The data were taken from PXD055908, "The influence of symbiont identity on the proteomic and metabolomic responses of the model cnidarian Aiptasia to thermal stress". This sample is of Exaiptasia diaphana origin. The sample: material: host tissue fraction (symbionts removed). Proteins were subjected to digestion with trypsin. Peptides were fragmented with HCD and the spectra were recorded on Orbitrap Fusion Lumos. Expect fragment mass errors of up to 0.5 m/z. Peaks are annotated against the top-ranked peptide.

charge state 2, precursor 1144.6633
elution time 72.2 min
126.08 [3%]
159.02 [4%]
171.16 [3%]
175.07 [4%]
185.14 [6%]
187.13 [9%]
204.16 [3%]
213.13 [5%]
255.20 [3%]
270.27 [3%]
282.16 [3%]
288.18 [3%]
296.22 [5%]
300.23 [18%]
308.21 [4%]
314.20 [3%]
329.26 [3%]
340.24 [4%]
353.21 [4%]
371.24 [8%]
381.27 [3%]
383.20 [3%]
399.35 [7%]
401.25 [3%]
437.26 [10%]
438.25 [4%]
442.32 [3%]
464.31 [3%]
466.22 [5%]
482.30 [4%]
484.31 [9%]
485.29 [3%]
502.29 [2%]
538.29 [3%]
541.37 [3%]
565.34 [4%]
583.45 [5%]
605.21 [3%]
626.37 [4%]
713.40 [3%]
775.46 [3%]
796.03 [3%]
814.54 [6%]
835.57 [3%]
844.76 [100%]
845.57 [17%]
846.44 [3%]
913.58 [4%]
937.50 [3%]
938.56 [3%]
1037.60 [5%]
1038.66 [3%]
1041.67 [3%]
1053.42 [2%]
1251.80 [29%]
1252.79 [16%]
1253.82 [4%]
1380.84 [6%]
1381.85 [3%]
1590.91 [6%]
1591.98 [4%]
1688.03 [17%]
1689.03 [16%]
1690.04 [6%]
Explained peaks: {"844.76": "y16 2+", "1251.80": "y12", "300.23": "b3", "1688.03": "y16", "1689.03": "y16 isotope", "1252.79": "y12 isotope", "187.13": "b2", "371.24": "a4", "399.35": "b4", "1380.84": "y13", "1590.91": "y15", "814.54": "y8", "583.45": "b6-H2O", "1037.60": "b10", "482.30": "b5-H2O", "175.07": "y1", "1591.98": "y15 isotope", "626.37": "y12 2+", "913.58": "y9", "796.03": "y15 2+", "1038.66": "b10 isotope", "255.20": "y2-NH3", "329.26": "y3", "1381.85": "y13 isotope", "442.32": "y4", "282.16": "b3-H2O", "381.27": "b4-H2O", "713.40": "y7", "541.37": "y5", "1041.67": "y10"}
Top candidate: SVLVTTPPIEPLQVTATVLGPR 99%
Calculated monoisotopic mass: 2287.3151 Da
Error: -1.3 ppm
Explained intensity: 67%
From protein: Uncharacterized protein (A0A913YHM7)
Location: 2726-2747
Protein's organism: Exaiptasia diaphana
Neutral mass: 2287.312 Da